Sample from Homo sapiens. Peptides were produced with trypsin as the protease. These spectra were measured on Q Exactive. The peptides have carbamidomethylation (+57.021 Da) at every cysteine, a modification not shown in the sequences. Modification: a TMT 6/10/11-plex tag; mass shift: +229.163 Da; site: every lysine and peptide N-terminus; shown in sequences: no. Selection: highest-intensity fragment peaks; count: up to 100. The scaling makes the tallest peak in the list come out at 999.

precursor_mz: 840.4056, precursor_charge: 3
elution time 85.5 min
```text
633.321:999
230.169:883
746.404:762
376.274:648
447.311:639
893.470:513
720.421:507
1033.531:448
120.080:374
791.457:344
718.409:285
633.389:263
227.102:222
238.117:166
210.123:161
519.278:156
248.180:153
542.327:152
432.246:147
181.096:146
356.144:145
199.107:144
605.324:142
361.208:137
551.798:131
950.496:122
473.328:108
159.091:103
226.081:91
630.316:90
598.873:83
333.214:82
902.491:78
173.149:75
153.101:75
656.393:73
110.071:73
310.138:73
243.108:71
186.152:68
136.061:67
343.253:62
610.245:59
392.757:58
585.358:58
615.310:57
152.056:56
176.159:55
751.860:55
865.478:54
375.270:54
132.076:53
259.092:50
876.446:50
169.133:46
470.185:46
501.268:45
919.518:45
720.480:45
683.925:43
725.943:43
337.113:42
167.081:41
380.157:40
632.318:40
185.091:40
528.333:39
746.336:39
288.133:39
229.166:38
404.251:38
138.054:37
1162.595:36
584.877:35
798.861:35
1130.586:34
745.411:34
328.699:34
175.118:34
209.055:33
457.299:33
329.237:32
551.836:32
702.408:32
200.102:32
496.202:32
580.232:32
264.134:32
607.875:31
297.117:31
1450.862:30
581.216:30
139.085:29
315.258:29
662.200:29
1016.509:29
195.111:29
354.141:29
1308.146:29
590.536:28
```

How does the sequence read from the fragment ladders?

The precursor m/z of 840.4056 at charge 3+ translates to a neutral mass of 2518.195 Da.

The y series goes from the C-terminus, and its starting value is water plus a proton (19.018):
y1 376.274: +357.256 = K(+229.16)
y2 447.311: +71.037 = A
y3 633.389: +186.078 = W
y4 720.421: +87.032 = S
y5 791.457: +71.036 = A
y6 919.518: +128.061 = Q
y8 1162.595: +243.077 = perhaps D + Q, or E + N (order unknown)
Mass difference, last y ion to MH+: 1356.61 = residues not identified by this step

b series, read from the N-terminus, starting from a proton (1.007):
b1 361.208: +360.201 = M with the terminal +229.16
b2 432.246: +71.038 = A
b3 519.278: +87.032 = S
b4 633.321: +114.043 = N
b5 746.404: +113.083 = L/I
b6 893.470: +147.066 = F
b7 950.496: +57.026 = G

From b 950.496, y 1162.595 and the neutral mass: 407.12 = residues not identified by this step

These steps get as far as MASNLFG{407.12}{243.077}QASWAK, leaving the gaps open. Mass does not tell L from I, so L stands for either.

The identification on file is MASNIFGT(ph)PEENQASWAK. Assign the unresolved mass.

407.12 Da is T(ph)PE, whose residues add up to 407.109.
243.077 Da is EN, whose residues add up to 243.086.
Total: 2518.197 Da calculated, 2518.195 Da from the precursor.

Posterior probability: 0.99
Interpreted peaks: 120.080 -> F immonium; 159.091 -> W immonium; 199.107 -> int PE-CO; 200.102 -> int QA; 227.102 -> int PE; 230.169 -> cleaved tag; 243.108 -> int NQ; 259.092 -> int EE; 333.214 -> a(1); 356.144 -> int PEE; 361.208 -> b(1); 376.274 -> y(1); 404.251 -> a(2); 432.246 -> b(2); 447.311 -> y(2); 470.185 -> int PEEN; 501.268 -> b(3)-H2O; 519.278 -> b(3); 605.324 -> a(4); 615.310 -> b(4)-H2O; 633.321 -> b(4); 633.389 -> y(3); 702.408 -> y(4)-H2O; 718.409 -> a(5); 720.421 -> y(4); 746.404 -> b(5); 791.457 -> y(5); 865.478 -> a(6); 876.446 -> b(6)-NH3; 893.470 -> b(6); 902.491 -> y(6)-NH3; 919.518 -> y(6); 950.496 -> b(7); 1033.531 -> b(8)-H3PO4; 1130.586 -> b(9)-H3PO4; 1162.595 -> y(8)